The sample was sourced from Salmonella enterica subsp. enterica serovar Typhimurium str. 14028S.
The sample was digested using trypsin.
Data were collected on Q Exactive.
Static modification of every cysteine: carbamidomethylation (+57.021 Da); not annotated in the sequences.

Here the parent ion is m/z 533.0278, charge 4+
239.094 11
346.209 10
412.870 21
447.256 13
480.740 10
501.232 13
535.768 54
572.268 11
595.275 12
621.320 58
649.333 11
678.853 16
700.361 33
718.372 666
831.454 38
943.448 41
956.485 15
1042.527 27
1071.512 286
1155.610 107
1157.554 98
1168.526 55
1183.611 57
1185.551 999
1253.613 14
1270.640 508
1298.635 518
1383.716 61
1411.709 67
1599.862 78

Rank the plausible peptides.
1. DWRGGRGASQNIIPSSTGAAK: 99%

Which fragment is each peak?
346.209 y4, 447.256 y5, 501.232 internal PSSTGA, 621.320 y7, 700.361 y8-H2O, 718.372 y8, 831.454 y9, 943.448 b9, 956.485 b19^2, 1071.512 b10, 1157.554 a11, 1168.526 b11-NH3, 1185.551 b11, 1270.640 a12, 1298.635 b12, 1383.716 y15-H2O, 1411.709 b13

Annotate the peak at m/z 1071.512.
The identity of the m/z 1071.512 peak is b10: the first 10 residues (DWRGGRGASQ), charge 1+.